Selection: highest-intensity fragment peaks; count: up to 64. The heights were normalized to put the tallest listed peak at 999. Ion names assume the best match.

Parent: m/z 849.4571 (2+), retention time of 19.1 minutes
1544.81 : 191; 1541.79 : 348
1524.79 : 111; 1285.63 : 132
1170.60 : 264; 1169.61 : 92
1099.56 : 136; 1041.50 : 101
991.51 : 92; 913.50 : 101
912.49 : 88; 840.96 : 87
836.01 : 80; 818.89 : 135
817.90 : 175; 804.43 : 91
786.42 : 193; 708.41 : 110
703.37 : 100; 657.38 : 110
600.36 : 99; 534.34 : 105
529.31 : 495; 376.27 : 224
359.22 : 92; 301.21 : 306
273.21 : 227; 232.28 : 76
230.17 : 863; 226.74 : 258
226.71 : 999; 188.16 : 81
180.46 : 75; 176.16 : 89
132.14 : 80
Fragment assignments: [(376.27, "y1"), (534.34, "y3"), (708.41, "y5"), (912.49, "y7"), (1169.61, "y10"), (301.21, "b1"), (529.31, "b3"), (600.36, "b4"), (657.38, "b5"), (786.42, "b6"), (273.21, "a1"), (840.96, "p-NH3^2"), (230.17, "whole tag"), (913.50, "y7 13C")]
Likeliest peptide: [+229.1629]-ALDAGEGFSSSAK[+229.1629] (confidence 99%)
Modifications: a TMT 6/10/11-plex tag on the N-terminus and a TMT 6/10/11-plex tag on K13 | Monoisotopic mass: 1696.9038 Da | Bond coverage: 8 of 12 | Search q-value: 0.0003 | Precursor neutral mass: 1696.900 Da

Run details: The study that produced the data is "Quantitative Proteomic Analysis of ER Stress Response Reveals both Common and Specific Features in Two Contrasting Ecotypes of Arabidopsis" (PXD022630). The sample derives from Arabidopsis thaliana. Conditions of this sample: material: whole seedlings. The peptides come from proteins digested with trypsin. Instrument used: Q Exactive. Fragmentation used: HCD.